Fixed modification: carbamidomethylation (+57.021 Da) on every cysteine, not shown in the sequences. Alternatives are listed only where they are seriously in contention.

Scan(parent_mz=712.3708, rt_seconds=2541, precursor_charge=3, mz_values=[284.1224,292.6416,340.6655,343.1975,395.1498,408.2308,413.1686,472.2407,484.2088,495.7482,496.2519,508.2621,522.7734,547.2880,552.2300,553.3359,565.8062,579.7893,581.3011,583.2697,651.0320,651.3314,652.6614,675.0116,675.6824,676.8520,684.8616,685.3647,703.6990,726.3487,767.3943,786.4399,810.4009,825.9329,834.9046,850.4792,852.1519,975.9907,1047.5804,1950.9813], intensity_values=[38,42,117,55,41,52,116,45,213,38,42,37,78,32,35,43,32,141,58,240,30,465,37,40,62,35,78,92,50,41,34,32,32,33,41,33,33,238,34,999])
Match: no reliable match
Neutral mass: 2134.091 Da

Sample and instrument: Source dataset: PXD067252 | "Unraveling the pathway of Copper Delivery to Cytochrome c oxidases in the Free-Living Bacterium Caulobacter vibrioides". This sample is of Caulobacter vibrioides NA1000 origin. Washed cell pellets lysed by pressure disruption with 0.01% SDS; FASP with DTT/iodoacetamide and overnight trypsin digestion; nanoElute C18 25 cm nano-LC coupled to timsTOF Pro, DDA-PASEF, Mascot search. Protein cleavage by trypsin. MS instrument: timsTOF Pro.